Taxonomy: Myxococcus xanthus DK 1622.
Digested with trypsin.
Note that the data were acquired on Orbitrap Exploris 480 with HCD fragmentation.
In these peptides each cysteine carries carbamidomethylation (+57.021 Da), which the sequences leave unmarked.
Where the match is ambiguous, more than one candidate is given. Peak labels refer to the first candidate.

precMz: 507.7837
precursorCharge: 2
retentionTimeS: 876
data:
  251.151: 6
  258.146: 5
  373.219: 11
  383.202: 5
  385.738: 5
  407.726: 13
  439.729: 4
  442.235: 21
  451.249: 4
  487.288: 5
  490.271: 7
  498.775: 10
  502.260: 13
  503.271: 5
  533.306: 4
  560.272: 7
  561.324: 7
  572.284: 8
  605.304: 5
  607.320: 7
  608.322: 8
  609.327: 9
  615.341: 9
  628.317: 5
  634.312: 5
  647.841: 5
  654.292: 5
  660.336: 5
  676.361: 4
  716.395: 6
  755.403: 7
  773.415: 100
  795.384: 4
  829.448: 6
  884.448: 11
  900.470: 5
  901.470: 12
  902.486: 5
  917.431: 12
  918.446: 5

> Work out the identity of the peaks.
373.219 y3 +TRP, 502.260 y4 +E, 615.341 y5 +L, 716.395 y6 +T, 773.415 y7 +G, 901.470 y8 +Q, 755.403 y7-H2O, 884.448 y8-NH3, 442.235 y8-H2O(2+), 498.775 precursor-H2O(2+)

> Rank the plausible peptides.
- IQGTLETRP (prob. 99%)

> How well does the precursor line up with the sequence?
Calculated m/z: 507.7826; error: +2.3 ppm.